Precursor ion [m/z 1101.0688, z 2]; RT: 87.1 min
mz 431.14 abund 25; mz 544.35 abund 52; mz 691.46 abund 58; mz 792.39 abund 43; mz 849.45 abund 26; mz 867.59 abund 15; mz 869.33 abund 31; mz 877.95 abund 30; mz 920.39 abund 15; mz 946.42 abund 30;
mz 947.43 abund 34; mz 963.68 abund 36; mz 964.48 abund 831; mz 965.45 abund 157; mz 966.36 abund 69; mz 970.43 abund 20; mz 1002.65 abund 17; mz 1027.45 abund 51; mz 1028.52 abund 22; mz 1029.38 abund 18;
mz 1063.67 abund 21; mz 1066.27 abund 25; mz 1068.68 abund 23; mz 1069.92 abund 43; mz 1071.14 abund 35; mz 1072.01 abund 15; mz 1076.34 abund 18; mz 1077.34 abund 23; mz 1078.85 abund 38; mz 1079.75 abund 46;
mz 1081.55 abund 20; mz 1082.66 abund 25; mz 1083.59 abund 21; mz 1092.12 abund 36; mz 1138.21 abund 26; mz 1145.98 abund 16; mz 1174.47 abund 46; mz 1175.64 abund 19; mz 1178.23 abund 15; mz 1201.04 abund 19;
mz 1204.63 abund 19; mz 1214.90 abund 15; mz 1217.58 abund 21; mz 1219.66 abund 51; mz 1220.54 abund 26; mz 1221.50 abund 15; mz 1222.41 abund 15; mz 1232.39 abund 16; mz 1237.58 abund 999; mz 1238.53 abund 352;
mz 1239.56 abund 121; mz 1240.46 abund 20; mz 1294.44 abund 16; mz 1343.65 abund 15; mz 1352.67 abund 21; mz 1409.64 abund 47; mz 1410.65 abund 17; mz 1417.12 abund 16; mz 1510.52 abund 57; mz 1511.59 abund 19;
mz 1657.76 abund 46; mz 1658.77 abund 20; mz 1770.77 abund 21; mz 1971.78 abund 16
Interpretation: [TMT6plex]-NSLFTGDPLGTGQFSFQR (prob. 0.99)
Mods: a TMT 6/10/11-plex tag on the N-terminus | Share of listed intensity explained: 75% | Backbone bonds with an ion: 9 of 17 | Protein match: Sec1 family domain-containing protein 1 (Scfd1, Q8BRF7) | Residues: 235-252 | Species: Mus musculus | Measured neutral mass: 2200.123 Da | Stretches of unproven order: N1-S2, P8-L9, G12-R18
What each peak is: b2 431.14 | b3 544.35 | b4 691.46 | b5 792.39 | b6 849.45 | y7 869.33 | b7-H2O 946.42 | b7-NH3 947.43 | b7 964.48 | b7 isotope 965.45 | y8 970.43 | y9 1027.45 | y9 isotope 1028.52 | p-H2O(2+) 1092.12 | b9 1174.47 | b9 isotope 1175.64 | y11-H2O 1219.66 | y11 1237.58 | y11 isotope 1238.53 | y12 1352.67 | y13 1409.64 | y13 isotope 1410.65 | y15 1657.76 | y15 isotope 1658.77 | y16 1770.77

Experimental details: Organism of origin: Mus musculus. The proteins underwent trypsin digestion. Spectra were acquired by CID fragmentation; the instrument was LTQ Orbitrap Velos. Fragments were measured at unit resolution, so match them within 0.5 m/z.